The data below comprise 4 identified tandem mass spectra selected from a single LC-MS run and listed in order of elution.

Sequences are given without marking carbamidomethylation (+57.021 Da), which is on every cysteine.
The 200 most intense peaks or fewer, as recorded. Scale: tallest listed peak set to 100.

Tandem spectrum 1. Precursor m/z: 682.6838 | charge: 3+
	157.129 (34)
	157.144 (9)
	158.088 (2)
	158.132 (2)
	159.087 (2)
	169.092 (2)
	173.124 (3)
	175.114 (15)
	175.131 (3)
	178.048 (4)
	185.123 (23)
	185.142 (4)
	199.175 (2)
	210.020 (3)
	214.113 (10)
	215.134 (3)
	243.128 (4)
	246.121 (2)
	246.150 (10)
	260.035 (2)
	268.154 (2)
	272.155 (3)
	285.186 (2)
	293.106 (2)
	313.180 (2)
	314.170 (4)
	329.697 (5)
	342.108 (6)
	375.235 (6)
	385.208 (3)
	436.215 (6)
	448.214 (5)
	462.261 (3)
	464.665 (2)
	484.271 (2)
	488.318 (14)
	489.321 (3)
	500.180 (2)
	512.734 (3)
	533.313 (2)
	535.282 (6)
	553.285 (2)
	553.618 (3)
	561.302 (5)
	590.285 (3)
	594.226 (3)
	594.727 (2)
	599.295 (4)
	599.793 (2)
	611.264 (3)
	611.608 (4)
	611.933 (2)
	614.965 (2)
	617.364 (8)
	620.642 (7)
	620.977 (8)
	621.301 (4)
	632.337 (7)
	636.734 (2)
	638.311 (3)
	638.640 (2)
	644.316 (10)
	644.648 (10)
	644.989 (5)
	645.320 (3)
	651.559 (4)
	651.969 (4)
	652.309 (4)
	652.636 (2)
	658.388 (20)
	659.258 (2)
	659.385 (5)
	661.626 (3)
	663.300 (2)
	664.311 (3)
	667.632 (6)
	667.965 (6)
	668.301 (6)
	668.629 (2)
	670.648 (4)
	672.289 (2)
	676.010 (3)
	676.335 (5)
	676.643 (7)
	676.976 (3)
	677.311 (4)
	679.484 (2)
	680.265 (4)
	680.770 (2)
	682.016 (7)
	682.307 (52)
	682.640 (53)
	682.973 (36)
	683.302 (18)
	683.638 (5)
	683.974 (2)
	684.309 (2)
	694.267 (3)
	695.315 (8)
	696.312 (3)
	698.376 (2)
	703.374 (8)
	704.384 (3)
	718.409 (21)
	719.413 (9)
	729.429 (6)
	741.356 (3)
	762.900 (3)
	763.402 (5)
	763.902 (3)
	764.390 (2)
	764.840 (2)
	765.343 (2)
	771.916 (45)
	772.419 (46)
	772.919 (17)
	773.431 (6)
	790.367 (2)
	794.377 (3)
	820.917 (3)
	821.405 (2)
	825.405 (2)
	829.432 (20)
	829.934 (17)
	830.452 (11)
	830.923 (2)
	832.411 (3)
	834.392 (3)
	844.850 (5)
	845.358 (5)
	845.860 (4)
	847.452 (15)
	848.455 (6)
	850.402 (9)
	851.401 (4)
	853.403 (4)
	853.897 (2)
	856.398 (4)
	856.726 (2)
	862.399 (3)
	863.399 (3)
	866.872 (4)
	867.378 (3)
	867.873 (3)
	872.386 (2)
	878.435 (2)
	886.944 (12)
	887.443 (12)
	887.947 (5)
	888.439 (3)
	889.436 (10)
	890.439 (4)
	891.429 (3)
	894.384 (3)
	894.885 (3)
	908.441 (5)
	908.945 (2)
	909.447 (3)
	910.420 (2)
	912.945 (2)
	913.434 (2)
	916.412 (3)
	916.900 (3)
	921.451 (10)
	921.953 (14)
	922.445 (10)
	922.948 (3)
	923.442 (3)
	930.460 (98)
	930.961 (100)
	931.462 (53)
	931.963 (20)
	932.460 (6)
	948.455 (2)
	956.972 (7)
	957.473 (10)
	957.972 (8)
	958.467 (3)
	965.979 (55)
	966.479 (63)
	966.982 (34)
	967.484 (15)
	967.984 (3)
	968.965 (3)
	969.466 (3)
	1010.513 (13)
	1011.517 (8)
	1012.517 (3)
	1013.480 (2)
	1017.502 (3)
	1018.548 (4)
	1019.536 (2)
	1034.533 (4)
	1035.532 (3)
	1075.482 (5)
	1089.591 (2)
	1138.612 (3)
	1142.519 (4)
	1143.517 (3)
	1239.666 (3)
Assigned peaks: 375.235 [y3 +SLR]; 488.318 [y4 +L]; 617.364 [y5 +E]; 718.409 [y6 +T]; 847.452 [y7 +E]; 1010.513 [y8 +Y]; 1138.612 [y9 +K]; 1239.666 [y10 +T]; 698.376 [y11^2 +R]; 771.916 [y12^2 +F]; 829.432 [y13^2 +D]; 886.944 [y14^2 +D]; 930.460 [y15^2 +S]; 620.642 [y15^3]; 965.979 [y16^2 +A]; 1034.533 [b9]; 599.295 [b10^2 +Y]; 561.302 [y9-NH3^2]; 763.402 [y12-NH3^2]; 820.917 [y13-NH3^2]; 878.435 [y14-NH3^2]; 921.451 [y15-H2O^2]; 921.953 [y15-NH3^2]; 956.972 [y16-H2O^2]; 957.473 [y16-NH3^2]; 1017.502 [b9-NH3]; 676.010 [precursor-H2O^3]; 676.335 [precursor-NH3^3]; 682.016 [precursor^3]; 489.321 [y4 iso1]; 599.793 [b10^2 iso1]; 620.977 [y15^3 iso1]; 719.413 [y6 iso1]; 763.902 [y12-NH3^2 iso1]; 772.419 [y12^2 iso1]; 772.919 [y12^2 iso2]; 829.934 [y13^2 iso1]; 848.455 [y7 iso1]; 887.443 [y14^2 iso1]; 887.947 [y14^2 iso2]; 930.961 [y15^2 iso1]; 931.462 [y15^2 iso2]; 931.963 [y15^2 iso3]; 957.972 [y16-NH3^2 iso1]; 958.467 [y16-NH3^2 iso2]; 966.479 [y16^2 iso1]; 966.982 [y16^2 iso2]; 967.484 [y16^2 iso3]; 1011.517 [y8 iso1]; 1012.517 [y8 iso2]; 1035.532 [b9 iso1]
Best match: LASDDFRTKYETELSLR at M+2
Confidence: almost certain, 99%
Chemical formula: C89H142N24O31
Protein match: Keratin, type I cuticular Ha3-I (KRT33A, O76009)

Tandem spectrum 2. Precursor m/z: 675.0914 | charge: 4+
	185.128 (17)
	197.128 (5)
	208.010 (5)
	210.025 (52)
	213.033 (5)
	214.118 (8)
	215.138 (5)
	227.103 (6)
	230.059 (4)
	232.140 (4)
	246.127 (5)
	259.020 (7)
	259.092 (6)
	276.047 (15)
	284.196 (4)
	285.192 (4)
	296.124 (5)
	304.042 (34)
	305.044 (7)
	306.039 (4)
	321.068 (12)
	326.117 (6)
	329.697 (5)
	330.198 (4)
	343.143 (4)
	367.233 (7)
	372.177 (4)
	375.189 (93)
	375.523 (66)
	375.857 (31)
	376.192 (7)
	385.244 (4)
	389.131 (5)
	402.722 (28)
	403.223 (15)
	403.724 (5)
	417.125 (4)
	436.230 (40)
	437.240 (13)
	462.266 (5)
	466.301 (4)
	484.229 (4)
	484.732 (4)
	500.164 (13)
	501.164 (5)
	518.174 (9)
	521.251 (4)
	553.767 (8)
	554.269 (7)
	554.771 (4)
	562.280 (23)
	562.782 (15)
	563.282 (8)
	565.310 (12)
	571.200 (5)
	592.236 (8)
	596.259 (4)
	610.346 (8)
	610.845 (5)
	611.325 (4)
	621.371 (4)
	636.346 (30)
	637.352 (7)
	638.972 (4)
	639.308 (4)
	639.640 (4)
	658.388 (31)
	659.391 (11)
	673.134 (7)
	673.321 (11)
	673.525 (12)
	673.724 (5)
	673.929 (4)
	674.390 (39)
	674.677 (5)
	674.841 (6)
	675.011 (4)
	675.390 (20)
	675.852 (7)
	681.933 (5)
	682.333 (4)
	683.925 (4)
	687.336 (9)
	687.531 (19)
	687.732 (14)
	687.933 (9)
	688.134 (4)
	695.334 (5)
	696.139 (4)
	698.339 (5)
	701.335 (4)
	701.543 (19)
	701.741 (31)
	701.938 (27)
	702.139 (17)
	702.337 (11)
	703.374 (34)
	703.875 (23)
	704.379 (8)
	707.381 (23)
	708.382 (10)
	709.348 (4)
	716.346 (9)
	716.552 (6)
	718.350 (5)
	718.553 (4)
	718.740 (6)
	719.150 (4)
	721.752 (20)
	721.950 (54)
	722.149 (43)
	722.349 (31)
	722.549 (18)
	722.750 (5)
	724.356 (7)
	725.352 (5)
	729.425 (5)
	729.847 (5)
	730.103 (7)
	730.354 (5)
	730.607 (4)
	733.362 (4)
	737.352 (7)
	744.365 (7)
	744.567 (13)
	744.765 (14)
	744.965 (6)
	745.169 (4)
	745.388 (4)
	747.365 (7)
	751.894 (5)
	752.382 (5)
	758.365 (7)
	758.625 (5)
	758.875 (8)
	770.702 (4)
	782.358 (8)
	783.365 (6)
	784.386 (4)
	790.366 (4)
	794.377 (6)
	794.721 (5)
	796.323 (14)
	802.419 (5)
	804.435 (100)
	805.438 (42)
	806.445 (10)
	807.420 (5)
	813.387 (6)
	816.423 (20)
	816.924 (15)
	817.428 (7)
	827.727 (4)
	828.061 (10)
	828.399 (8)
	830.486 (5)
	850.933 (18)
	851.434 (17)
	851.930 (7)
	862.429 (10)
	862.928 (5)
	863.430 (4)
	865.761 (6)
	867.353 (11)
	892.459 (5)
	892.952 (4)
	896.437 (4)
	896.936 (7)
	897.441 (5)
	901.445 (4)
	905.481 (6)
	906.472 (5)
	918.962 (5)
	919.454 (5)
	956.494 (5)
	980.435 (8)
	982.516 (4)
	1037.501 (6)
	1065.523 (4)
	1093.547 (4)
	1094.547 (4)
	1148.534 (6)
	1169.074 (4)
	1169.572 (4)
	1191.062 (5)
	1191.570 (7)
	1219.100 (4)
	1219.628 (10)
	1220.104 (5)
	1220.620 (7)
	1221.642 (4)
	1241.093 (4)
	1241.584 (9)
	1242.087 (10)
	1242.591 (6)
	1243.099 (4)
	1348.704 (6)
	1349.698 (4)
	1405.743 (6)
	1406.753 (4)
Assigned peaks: 565.310 [y4]; 636.346 [y5 +A]; 707.381 [y6 +A]; 804.435 [y7 +P]; 402.722 [y7^2]; 905.481 [y8 +T]; 1065.523 [y9 +C]; 185.128 [b2 +AL]; 284.196 [b3 +V]; 385.244 [b4 +T]; 621.371 [b6 +VH]; 610.346 [b11^2]; 1405.743 [b13 +EG]; 703.374 [b13^2]; 751.894 [b14^2 +P]; 816.423 [b15^2 +E]; 896.437 [b16^2 +C]; 367.233 [b4-H2O]; 466.301 [b5-H2O]; 807.420 [b15-H2O^2]; 674.841 [precursor^4]; 403.223 [y7^2 iso1]; 403.724 [y7^2 iso2]; 610.845 [b11^2 iso1]; 637.352 [y5 iso1]; 703.875 [b13^2 iso1]; 704.379 [b13^2 iso2]; 708.382 [y6 iso1]; 805.438 [y7 iso1]; 806.445 [y7 iso2]; 816.924 [b15^2 iso1]; 817.428 [b15^2 iso2]; 896.936 [b16^2 iso1]; 897.441 [b16^2 iso2]; 1406.753 [b13 iso1]
Best match: ALVTVHVRDLDEGPECTPAAQYVR at M+1
Confidence: highly likely, 90%
Chemical formula: C116H186N34O38S
Protein match: Desmocollin-3 (DSC3, Q14574)

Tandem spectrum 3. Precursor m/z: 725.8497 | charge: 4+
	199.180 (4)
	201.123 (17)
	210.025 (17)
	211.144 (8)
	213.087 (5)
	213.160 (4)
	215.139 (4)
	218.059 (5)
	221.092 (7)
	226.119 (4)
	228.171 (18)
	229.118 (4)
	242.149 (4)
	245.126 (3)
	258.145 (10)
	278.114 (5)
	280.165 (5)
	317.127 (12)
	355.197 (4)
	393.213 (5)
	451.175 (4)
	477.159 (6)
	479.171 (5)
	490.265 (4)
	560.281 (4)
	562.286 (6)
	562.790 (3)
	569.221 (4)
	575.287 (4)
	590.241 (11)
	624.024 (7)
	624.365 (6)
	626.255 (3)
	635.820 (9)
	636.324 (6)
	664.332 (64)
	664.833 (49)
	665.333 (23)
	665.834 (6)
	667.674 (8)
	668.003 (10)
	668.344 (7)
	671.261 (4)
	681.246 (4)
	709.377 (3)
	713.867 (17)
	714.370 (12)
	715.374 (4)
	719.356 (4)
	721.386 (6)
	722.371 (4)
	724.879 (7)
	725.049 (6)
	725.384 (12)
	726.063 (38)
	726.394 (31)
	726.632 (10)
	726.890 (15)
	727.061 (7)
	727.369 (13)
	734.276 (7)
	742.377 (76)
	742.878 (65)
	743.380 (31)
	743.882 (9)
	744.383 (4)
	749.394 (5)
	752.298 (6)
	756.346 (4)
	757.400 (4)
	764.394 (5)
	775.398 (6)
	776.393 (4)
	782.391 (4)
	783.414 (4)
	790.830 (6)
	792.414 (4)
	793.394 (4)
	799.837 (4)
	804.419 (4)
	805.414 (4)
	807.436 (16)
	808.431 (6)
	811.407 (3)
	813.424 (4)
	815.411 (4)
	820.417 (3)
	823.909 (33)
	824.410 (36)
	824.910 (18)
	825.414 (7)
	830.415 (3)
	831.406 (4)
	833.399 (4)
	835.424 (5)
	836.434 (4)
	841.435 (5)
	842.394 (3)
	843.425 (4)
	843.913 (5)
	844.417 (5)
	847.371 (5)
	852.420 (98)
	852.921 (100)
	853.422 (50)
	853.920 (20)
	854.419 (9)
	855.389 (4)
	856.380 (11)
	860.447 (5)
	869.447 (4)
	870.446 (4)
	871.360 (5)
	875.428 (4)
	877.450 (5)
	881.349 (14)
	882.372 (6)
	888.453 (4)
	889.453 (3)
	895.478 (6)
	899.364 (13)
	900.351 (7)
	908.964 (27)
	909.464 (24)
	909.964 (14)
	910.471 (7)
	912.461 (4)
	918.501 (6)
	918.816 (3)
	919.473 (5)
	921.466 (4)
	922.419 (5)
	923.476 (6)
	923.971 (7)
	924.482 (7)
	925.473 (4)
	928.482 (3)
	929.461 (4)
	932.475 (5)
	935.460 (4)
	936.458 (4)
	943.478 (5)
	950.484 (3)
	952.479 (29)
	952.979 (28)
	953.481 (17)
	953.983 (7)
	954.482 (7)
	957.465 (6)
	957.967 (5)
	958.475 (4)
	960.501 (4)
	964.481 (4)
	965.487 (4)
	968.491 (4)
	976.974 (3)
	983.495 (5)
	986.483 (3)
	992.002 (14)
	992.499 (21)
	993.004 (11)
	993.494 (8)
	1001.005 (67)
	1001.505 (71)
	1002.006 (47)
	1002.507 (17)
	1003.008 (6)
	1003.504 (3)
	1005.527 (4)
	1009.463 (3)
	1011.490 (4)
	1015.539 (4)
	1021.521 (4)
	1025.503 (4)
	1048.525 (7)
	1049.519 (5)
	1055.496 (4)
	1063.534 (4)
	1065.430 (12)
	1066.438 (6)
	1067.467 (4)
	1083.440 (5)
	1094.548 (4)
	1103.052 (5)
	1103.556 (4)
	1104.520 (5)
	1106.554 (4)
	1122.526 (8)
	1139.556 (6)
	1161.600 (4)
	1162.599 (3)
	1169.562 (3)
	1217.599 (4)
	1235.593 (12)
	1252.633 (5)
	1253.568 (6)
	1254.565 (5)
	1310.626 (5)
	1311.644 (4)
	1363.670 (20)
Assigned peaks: 807.436 [y7]; 562.286 [y9^2 +CR]; 635.820 [y10^2 +F]; 664.332 [y11^2 +G]; 713.867 [y12^2 +V]; 742.377 [y13^2 +G]; 823.909 [y14^2 +Y]; 852.420 [y15^2 +G]; 908.964 [y16^2 +L]; 952.479 [y17^2 +S]; 1001.005 [y18^2 +P]; 667.674 [y18^3]; 1103.052 [y20^2 +GF]; 201.123 [b2 +SL]; 258.145 [b3 +G]; 752.298 [b8]; 899.364 [b9 +F]; 1253.568 [b13]; 245.126 [y2-NH3]; 1252.633 [y10-H2O]; 1310.626 [y11-NH3]; 843.913 [y15-NH3^2]; 943.478 [y17-H2O^2]; 992.002 [y18-H2O^2]; 992.499 [y18-NH3^2]; 218.059 [int(GC)]; 221.092 [int(GY)]; 278.114 [int(GYG)]; 355.197 [int(PSLG)]; 575.287 [int(PSLGYG)]; 562.790 [y9^2 iso1]; 636.324 [y10^2 iso1]; 664.833 [y11^2 iso1]; 665.333 [y11^2 iso2]; 665.834 [y11^2 iso3]; 668.003 [y18^3 iso1]; 668.344 [y18^3 iso2]; 714.370 [y12^2 iso1]; 742.878 [y13^2 iso1]; 743.380 [y13^2 iso2]; 743.882 [y13^2 iso3]; 824.410 [y14^2 iso1]; 824.910 [y14^2 iso2]; 825.414 [y14^2 iso3]; 844.417 [y15-NH3^2 iso1]; 852.921 [y15^2 iso1]; 853.422 [y15^2 iso2]; 853.920 [y15^2 iso3]; 909.464 [y16^2 iso1]; 909.964 [y16^2 iso2]; 910.471 [y16^2 iso3]; 952.979 [y17^2 iso1]; 953.481 [y17^2 iso2]; 953.983 [y17^2 iso3]; 993.004 [y18-NH3^2 iso1]; 1001.505 [y18^2 iso1]; 1002.006 [y18^2 iso2]; 1002.507 [y18^2 iso3]; 1103.556 [y20^2 iso1]; 1254.565 [b13 iso1]
Best match: SLGYGGCGFPSLGYGVGFCRPTYLASR at M+1
Confidence: almost certain, 99%
Chemical formula: C130H191N35O37S2
Protein match: Keratin-associated protein 13-1 (KRTAP13-1, Q8IUC0)

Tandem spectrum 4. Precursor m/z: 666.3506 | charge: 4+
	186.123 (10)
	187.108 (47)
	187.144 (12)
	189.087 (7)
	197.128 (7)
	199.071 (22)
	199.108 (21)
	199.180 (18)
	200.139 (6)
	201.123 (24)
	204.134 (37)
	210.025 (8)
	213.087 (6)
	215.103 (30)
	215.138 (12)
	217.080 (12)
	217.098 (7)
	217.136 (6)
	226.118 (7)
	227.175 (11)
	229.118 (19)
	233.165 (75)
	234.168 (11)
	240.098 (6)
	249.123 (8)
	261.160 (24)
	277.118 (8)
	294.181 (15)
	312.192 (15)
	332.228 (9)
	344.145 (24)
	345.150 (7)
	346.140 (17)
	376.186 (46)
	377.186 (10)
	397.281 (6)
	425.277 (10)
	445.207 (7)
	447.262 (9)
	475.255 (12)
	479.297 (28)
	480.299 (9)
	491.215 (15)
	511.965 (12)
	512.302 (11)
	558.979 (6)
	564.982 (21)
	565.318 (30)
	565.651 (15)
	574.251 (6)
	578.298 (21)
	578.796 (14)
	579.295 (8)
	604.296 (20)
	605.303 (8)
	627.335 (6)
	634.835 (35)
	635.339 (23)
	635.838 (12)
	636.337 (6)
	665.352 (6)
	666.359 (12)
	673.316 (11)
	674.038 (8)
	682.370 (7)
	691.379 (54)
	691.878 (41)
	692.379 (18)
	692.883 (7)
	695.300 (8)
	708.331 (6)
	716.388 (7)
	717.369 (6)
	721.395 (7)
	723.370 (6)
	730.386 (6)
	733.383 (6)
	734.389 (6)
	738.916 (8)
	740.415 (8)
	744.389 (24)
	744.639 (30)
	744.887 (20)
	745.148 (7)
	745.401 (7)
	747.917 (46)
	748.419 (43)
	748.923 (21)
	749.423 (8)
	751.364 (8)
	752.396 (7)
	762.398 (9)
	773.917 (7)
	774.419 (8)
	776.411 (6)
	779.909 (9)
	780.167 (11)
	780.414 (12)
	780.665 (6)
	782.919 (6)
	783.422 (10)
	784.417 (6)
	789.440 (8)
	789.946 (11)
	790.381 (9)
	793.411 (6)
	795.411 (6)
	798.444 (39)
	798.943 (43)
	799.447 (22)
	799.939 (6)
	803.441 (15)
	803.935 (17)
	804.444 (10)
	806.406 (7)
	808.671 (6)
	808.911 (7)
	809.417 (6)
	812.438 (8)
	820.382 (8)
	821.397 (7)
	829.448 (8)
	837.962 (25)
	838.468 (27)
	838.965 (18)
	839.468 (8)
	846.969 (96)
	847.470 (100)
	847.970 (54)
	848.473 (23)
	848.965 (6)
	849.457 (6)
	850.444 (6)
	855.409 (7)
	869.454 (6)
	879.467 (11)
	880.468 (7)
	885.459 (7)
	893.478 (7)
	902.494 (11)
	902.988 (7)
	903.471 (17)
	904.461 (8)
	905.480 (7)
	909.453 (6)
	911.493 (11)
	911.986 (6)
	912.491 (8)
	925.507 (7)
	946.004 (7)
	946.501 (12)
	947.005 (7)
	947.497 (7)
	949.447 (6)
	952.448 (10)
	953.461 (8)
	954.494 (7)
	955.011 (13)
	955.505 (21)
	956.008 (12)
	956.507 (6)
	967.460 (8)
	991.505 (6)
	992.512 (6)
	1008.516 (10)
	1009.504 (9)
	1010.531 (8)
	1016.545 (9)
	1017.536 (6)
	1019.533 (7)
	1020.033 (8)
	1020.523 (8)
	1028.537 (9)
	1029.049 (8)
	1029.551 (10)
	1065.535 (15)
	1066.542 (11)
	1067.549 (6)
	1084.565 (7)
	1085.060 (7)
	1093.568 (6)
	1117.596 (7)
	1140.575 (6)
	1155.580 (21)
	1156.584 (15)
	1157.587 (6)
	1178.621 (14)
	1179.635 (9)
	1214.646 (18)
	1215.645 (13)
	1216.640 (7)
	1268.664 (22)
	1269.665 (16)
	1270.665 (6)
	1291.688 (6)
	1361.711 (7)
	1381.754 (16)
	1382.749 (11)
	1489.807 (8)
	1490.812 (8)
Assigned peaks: 204.134 [y2 +GK]; 332.228 [y3 +K]; 479.297 [y4 +F]; 723.370 [y6 +ED]; 879.467 [y7 +R]; 1008.516 [y8 +E]; 1155.580 [y9 +F]; 578.298 [y9^2]; 1268.664 [y10 +L]; 634.835 [y10^2]; 1381.754 [y11 +I]; 691.379 [y11^2]; 747.917 [y12^2 +I]; 798.444 [y13^2 +T]; 846.969 [y14^2 +P]; 564.982 [y14^3]; 911.493 [y15^2 +E]; 955.011 [y16^2 +S]; 1028.537 [y17^2 +F]; 261.160 [b2 +FI]; 376.186 [b3 +D]; 475.255 [b4 +V]; 604.296 [b5 +E]; 751.364 [b6 +F]; 186.123 [y2-H2O]; 187.108 [y2-NH3]; 682.370 [y11-H2O^2]; 738.916 [y12-H2O^2]; 789.440 [y13-H2O^2]; 837.962 [y14-H2O^2]; 902.494 [y15-H2O^2]; 946.004 [y16-H2O^2]; 946.501 [y16-NH3^2]; 1019.533 [y17-H2O^2]; 820.382 [b7-H2O]; 233.165 [a2]; 447.262 [a4]; 187.144 [int(TI-CO)]; 189.087 [int(SE-CO)]; 197.128 [int(TI-H2O)]; 199.071 [int(SE-H2O)]; 199.108 [int(PT)]; 199.180 [int(II-CO)]; 201.123 [int(ID-CO)]; 215.103 [int(DV)]; 215.138 [int(TI)]; 217.080 [int(SE)]; 227.175 [int(II)]; 229.118 [int(ID)]; 249.123 [int(EF-CO)]; 277.118 [int(EF)]; 294.181 [int(PTI-H2O)]; 312.192 [int(PTI)]; 344.145 [int(DVE)]; 425.277 [int(PTII)]; 491.215 [int(DVEF)]; 234.168 [a2 iso1]; 345.150 [int(DVE) iso1]; 377.186 [b3 iso1]; 480.299 [y4 iso1]; 565.318 [y14^3 iso1]; 565.651 [y14^3 iso2]; 578.796 [y9^2 iso1]; 579.295 [y9^2 iso2]; 605.303 [b5 iso1]; 635.339 [y10^2 iso1]; 635.838 [y10^2 iso2]; 636.337 [y10^2 iso3]; 691.878 [y11^2 iso1]; 692.379 [y11^2 iso2]; 692.883 [y11^2 iso3]; 748.419 [y12^2 iso1]; 748.923 [y12^2 iso2]; 749.423 [y12^2 iso3]; 789.946 [y13-H2O^2 iso1]; 798.943 [y13^2 iso1]; 799.447 [y13^2 iso2]; 838.468 [y14-H2O^2 iso1]; 838.965 [y14-H2O^2 iso2]; 839.468 [y14-H2O^2 iso3]; 847.470 [y14^2 iso1]; 847.970 [y14^2 iso2]; 848.473 [y14^2 iso3]; 880.468 [y7 iso1]; 902.988 [y15-H2O^2 iso1]; 947.005 [y16-NH3^2 iso1]; 955.505 [y16^2 iso1]; 956.008 [y16^2 iso2]; 956.507 [y16^2 iso3]; 1020.033 [y17-H2O^2 iso1]; 1156.584 [y9 iso1]; 1157.587 [y9 iso2]; 1269.665 [y10 iso1]; 1270.665 [y10 iso2]; 1382.749 [y11 iso1]
Best match: FIDVEFSEPTIILFEREDFKGK at M+3
Confidence: almost certain, 99%
Chemical formula: C125H187N27O37
Protein match: Beta/gamma crystallin domain-containing protein 1 (CRYBG1, Q9Y4K1)

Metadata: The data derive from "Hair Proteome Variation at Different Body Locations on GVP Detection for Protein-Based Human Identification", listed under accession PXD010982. The sample material stems from Homo sapiens. Single hairs solubilised by ultrasonication in DTT/ammonium bicarbonate/sodium dodecanoate, alkylated, detergent removed by ethyl acetate extraction, spin-filter concentrated, trypsin digested; nano-LC C18 107-min gradient, Q Exactive Plus, positive mode, data-dependent top-10 HCD. Sample conditions: material: hair. Peptides were generated by digestion with trypsin. Precursors were fragmented using HCD.